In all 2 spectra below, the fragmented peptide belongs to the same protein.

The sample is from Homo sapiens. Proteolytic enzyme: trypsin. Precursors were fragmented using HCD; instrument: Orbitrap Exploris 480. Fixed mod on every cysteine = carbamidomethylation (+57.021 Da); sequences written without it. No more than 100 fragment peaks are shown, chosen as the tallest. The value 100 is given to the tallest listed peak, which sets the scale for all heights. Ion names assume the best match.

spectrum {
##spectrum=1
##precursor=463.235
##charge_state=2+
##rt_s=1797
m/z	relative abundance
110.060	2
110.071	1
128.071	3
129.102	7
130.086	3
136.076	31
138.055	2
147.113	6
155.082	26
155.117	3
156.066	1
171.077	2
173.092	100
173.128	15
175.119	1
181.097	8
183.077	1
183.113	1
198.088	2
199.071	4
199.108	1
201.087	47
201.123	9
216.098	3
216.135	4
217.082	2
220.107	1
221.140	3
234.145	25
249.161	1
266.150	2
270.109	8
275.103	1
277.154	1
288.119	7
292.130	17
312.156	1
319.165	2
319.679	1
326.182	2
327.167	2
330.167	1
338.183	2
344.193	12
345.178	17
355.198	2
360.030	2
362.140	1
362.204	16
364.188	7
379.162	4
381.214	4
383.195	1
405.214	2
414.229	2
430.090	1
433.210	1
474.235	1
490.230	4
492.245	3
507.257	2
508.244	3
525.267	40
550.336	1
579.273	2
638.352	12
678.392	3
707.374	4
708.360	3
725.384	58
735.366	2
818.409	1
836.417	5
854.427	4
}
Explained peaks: 147.11 -> y(1) +K; 234.15 -> y(2) +S; 362.20 -> y(3) +Q; 525.27 -> y(4) +Y; 638.35 -> y(5) +L; 319.68 -> y(5)^2+; 725.38 -> y(6) +S; 854.43 -> y(7) +E; 201.09 -> b(2) +AE; 288.12 -> b(3) +S; 129.10 -> y(1)-H2O; 130.09 -> y(1)-NH3; 216.14 -> y(2)-H2O; 344.19 -> y(3)-H2O; 345.18 -> y(3)-NH3; 507.26 -> y(4)-H2O; 508.24 -> y(4)-NH3; 707.37 -> y(6)-H2O; 708.36 -> y(6)-NH3; 836.42 -> y(7)-H2O; 183.08 -> b(2)-H2O; 270.11 -> b(3)-H2O; 383.20 -> b(4)-H2O; 173.09 -> a(2); 173.13 -> int SL-CO; 183.11 -> int SL-H2O; 198.09 -> int QS-H2O; 199.07 -> int ES-H2O; 201.12 -> int SL; 216.10 -> int QS; 217.08 -> int ES; 249.16 -> int LY-CO; 277.15 -> int LY; 292.13 -> int YQ; 312.16 -> int ESL-H2O; 330.17 -> int ESL; 364.19 -> int SLY; 379.16 -> int YQS; 405.21 -> int LYQ; 492.25 -> int SLYQ; 136.08 -> Imm-Y
Rank 1: AESLYQSK
Estimated confidence: very high, 99%

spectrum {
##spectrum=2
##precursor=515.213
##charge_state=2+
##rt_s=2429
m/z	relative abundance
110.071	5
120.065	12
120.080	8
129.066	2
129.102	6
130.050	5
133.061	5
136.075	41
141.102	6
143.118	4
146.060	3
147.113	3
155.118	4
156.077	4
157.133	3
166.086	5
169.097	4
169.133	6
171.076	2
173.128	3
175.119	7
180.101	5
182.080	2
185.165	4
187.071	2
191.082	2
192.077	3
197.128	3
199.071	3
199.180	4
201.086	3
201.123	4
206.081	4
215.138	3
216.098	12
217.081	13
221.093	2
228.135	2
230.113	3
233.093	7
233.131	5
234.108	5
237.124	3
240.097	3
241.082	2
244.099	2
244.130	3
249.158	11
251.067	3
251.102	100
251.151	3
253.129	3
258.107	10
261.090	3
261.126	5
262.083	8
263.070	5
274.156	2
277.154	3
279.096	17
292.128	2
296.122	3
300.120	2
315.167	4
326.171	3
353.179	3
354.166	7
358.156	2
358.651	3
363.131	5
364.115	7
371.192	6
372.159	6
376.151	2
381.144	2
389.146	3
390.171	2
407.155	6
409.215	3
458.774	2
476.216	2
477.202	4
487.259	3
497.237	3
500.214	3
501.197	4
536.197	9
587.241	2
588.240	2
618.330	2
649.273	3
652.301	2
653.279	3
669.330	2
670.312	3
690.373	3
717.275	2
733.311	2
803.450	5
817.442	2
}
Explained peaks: 120.07 -> y(1) +T; 234.11 -> y(2) +N; 381.14 -> y(3) +M(+15.99); 279.10 -> b(2) +DY; 407.16 -> b(3) +Q; 536.20 -> b(4) +E; 216.10 -> y(2)-H2O; 217.08 -> y(2)-NH3; 363.13 -> y(3)-H2O; 364.12 -> y(3)-NH3; 476.22 -> y(4)-H2O; 477.20 -> y(4)-NH3; 733.31 -> y(6)-H2O; 261.09 -> b(2)-H2O; 389.15 -> b(3)-H2O; 251.10 -> a(2); 230.11 -> int QE-CO; 233.13 -> int LM(+15.99)-CO; 240.10 -> int QE-H2O; 258.11 -> int QE; 261.13 -> int LM(+15.99); 262.08 -> int M(+15.99)N; 292.13 -> int YQ; 353.18 -> int QEL-H2O; 371.19 -> int QEL; 372.16 -> int ELM(+15.99)-H2O; 390.17 -> int ELM(+15.99); 136.08 -> Imm-Y
Rank 1: DYQELM(+15.99)NT
Estimated confidence: very high, 99%

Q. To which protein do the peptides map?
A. Keratin, type II cytoskeletal 1 (KRT1, P04264).

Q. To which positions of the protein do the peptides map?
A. AESLYQSK (369-376), DYQELMNT (464-471).

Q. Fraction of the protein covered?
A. A total of 16 of 644 residues (2%).